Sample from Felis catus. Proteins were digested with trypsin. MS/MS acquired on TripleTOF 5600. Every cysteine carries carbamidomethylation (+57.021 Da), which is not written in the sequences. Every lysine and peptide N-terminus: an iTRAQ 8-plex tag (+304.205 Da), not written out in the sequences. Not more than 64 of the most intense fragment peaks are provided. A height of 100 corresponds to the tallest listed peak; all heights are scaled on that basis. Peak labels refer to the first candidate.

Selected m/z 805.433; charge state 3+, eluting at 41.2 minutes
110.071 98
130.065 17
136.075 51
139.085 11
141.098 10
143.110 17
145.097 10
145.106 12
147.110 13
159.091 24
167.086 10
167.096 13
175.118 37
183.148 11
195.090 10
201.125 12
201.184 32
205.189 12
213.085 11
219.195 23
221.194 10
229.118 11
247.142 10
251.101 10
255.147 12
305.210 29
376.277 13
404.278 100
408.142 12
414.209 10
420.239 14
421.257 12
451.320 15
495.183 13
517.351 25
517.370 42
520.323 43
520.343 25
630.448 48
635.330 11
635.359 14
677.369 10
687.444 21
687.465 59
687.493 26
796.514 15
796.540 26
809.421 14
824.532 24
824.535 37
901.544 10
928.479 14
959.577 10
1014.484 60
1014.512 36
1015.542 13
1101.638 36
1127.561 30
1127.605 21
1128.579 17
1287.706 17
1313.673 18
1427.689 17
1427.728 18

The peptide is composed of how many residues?
Peptide length = 17 residues.

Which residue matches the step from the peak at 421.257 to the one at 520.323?
The spacing of 99.066 matches valine (V), whose residue mass is 99.068.

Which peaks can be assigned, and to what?
175.118 is y(1) | 421.257 is y(3) | 520.323 is y(4) | 635.359 is y(5) | 1014.484 is y(8) | 1127.561 is y(9) | 1313.673 is y(10) | 1427.689 is y(11) | 404.278 is b(1) | 517.370 is b(2) | 630.448 is b(3) | 687.465 is b(4) | 824.532 is b(5) | 1101.638 is b(7) | 1287.706 is b(8) | 201.125 is internal LS | 247.142 is internal VF | 251.101 is internal SY | 408.142 is internal YED | 414.209 is internal NWL | 110.071 is H immonium | 136.075 is Y immonium | 159.091 is W immonium | 305.210 is tag ion

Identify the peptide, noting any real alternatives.
VILGHYNWLSYEDVFVR
Match confidence: 0.99

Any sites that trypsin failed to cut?
Missed sites: 0.